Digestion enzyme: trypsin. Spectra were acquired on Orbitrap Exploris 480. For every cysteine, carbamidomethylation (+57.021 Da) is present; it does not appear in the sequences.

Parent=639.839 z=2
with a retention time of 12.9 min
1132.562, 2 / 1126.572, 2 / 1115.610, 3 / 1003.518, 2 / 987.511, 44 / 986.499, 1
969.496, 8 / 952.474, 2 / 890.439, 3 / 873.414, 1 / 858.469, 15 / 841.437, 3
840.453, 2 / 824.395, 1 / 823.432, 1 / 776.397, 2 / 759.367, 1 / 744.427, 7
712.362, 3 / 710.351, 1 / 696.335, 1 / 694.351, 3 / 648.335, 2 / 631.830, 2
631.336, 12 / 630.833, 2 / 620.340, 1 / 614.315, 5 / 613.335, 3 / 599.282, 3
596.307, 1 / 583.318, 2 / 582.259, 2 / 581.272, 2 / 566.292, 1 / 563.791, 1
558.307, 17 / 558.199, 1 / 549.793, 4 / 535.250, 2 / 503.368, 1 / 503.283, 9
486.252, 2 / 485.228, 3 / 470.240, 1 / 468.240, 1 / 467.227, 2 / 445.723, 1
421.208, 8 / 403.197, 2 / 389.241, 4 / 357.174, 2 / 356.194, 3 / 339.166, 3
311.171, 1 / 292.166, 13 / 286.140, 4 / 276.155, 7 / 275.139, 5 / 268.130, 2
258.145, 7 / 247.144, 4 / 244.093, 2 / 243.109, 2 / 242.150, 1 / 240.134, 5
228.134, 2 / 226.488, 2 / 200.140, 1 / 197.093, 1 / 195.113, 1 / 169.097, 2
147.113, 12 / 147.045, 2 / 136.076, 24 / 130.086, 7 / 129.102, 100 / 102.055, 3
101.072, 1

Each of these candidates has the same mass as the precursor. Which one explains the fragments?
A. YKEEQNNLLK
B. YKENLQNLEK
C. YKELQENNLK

B fits best. Matches (b and y ions) = 8 for A, 19 for B and 8 for C.

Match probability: 0.99
Ion assignments: 147.113 (y(1)), 276.155 (y(2)), 389.241 (y(3)), 503.283 (y(4)), 631.336 (y(5)), 744.427 (y(6)), 858.469 (y(7)), 987.511 (y(8)), 1115.610 (y(9)), 558.307 (y(9)++), 292.166 (b(2)), 421.208 (b(3)), 535.250 (b(4)), 648.335 (b(5)), 776.397 (b(6)), 890.439 (b(7)), 445.723 (b(7)++), 1003.518 (b(8)), 1132.562 (b(9)), 129.102 (y(1)-H2O), 130.086 (y(1)-NH3), 258.145 (y(2)-H2O), 486.252 (y(4)-NH3), 613.335 (y(5)-H2O), 614.315 (y(5)-NH3), 840.453 (y(7)-H2O), 841.437 (y(7)-NH3), 969.496 (y(8)-H2O), 549.793 (y(9)-NH3++), 275.139 (b(2)-NH3), 403.197 (b(3)-H2O), 759.367 (b(6)-NH3), 873.414 (b(7)-NH3), 986.499 (b(8)-NH3), 620.340 (a(5)), 630.833 (precursor-H2O++), 200.140 (internal-NL-CO), 228.134 (internal-NL), 242.150 (internal-LQ), 243.109 (internal-QN), 244.093 (internal-EN), 356.194 (internal-NLQ), 470.240 (internal-NLQN), 101.072 (Q immonium), 102.055 (E immonium), 136.076 (Y immonium)